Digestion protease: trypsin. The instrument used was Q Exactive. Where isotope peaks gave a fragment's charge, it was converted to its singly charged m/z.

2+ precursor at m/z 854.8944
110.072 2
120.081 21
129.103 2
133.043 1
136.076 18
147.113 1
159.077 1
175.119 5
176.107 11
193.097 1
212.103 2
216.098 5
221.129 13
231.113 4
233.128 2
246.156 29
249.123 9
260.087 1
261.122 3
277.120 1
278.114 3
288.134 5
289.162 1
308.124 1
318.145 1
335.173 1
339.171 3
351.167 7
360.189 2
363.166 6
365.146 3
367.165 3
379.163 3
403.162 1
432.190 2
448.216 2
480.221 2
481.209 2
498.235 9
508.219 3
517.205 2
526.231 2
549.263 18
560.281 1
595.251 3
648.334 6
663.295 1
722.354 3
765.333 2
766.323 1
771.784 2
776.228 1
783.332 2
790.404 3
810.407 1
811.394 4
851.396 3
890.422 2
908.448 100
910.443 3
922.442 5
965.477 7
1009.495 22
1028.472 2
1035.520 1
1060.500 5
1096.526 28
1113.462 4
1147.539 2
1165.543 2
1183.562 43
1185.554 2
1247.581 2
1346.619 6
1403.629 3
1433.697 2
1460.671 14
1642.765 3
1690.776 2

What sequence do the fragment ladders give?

The precursor appears at m/z 854.8944 with charge 2+; its neutral mass is 1707.774 Da.

y ladder, starting at 19.018 for water plus a proton, read from the C-terminus:
y1 175.119: +156.101 = R
y2 246.156: +71.037 = A
y4 448.216: +202.060 = perhaps A + M, or D + S (order unknown)
y5 549.263: +101.047 = T
y6 648.334: +99.071 = V
y7 811.394: +163.060 = Y
y8 908.448: +97.054 = P
y9 1009.495: +101.047 = T
y10 1096.526: +87.031 = S
y11 1183.562: +87.036 = S
y12 1346.619: +163.057 = Y
y ion 1460.671: +114.052 = a gap consistent with N, or G + G
Delta (MH+ - last y): 248.11 = perhaps F + T (order unknown)

From the N-terminus, the b series, with one proton (1.007) as its origin:
b2 249.123: +248.116 = perhaps F + T (order unknown)
b ion 363.166: +114.043 = a gap consistent with N, or G + G
b ion 526.231: +163.065 = Y

So far the sequence reads <gap 248.116><gap 114.043>YSSTPYVT<gap 202.060>AR, with masses in place of the unread parts.

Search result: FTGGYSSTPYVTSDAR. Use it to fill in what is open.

248.116 = FT (calculated 248.116)
114.043 = GG (calculated 114.043)
202.060 = SD (calculated 202.059)
Its calculated mass is 1707.774 Da, and the precursor gives 1707.774.

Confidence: very high
Peak identities: y8 (908.45), y11 (1183.56), y2 (246.16), y10 (1096.53), y9 (1009.50), F immonium (120.08), Y immonium (136.08), y5 (549.26), y14 (1460.67), a2 (221.13), b2 (249.12), a5 (498.24), y12 (1346.62), y6 (648.33), b4 (363.17), y1 (175.12), TGG internal (216.10), b3-18 (288.13), b2-18 (231.11), y7 (811.39), GGY internal (278.11), TGGY internal (379.16), b5-18 (508.22), GGYS internal (365.15), b6-18 (595.25), PY internal (261.12), y11-18 (1165.54), y4 (448.22), b8-18 (783.33), b5 (526.23), PY-28 internal (233.13), PYV internal (360.19), PYVTSD internal (663.30), GYS internal (308.12), TG internal (159.08), a4 (335.17)